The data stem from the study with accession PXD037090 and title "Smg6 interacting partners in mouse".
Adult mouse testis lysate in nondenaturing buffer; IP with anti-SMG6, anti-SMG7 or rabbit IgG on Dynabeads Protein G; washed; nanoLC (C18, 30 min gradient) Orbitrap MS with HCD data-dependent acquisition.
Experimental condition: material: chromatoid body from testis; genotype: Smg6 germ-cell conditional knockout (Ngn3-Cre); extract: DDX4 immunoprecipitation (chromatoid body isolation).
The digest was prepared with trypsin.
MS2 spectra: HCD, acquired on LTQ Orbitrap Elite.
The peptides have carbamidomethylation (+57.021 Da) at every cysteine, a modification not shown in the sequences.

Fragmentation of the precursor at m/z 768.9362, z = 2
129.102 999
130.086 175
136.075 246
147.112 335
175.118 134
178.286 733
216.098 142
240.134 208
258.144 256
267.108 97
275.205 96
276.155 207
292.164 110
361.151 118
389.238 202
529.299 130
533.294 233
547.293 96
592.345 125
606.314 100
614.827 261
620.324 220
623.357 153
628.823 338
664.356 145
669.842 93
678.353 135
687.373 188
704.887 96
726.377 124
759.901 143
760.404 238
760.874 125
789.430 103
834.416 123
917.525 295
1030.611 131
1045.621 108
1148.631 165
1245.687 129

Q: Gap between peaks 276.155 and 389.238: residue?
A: The observed gap, 113.083, agrees with the residue mass of leucine or isoleucine (L/I), 113.084.

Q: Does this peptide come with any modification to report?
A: No, none to report.

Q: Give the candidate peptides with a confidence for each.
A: KYSQIKDATILEK, 0.99

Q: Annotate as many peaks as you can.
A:
y(1)-H2O 129.102
y(1)-NH3 130.086
Y immonium 136.075
y(1) 147.112
y(2)-H2O 258.144
y(2) 276.155
b(2) 292.164
y(3) 389.238
y(11)²⁺ 623.357
b(12)-NH3²⁺ 687.373
y(12)²⁺ 704.887
y(7) 789.430
y(8) 917.525
y(9) 1030.611
b(10) 1148.631
y(11) 1245.687

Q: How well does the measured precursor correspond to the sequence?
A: +1.3 ppm, based on a calculated m/z of 768.9352.

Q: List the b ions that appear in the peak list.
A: b2 and b10.